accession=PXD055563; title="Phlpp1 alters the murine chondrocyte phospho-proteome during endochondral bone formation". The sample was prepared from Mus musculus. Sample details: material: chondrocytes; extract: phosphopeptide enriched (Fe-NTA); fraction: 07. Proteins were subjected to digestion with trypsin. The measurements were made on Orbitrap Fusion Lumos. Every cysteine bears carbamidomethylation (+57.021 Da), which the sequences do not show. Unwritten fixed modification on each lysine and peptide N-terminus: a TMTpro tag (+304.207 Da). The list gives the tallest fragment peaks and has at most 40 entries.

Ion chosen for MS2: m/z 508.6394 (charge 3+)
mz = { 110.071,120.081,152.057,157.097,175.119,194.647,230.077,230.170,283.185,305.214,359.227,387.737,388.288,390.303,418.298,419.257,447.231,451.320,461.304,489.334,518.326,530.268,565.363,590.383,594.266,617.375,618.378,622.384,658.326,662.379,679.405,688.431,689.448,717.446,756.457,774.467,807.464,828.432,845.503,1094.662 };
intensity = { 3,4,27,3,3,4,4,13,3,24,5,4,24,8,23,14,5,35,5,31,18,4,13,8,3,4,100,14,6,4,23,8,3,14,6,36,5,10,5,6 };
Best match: IAEVGAGGNK
Reliability: confident
Chemical formula: C54[13C]14H116N14[15N]4O20
Precursor mass error: -0.0 ppm
Cleavages seen: 9 of 9
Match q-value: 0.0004
Protein match: Transcriptional activator protein Pur-alpha (Pura, P42669)
Organism: Mus musculus
Observed mass: 1522.896 Da
Order not fixed by the main ion series: none
Annotation: b3 (618.378), b5 (774.467), y1 (451.320), b2 (489.334), intact tag (305.214), b1 (418.298), y4 (679.405), b4 (717.446), y3 (622.384), y2 (565.363), a3 (590.383), a1 (390.303), b5-H2O (756.457), b6 (845.503), y6 (807.464), y4-NH3 (662.379), y2++ (283.185), internal VG (157.097), a4 (689.448)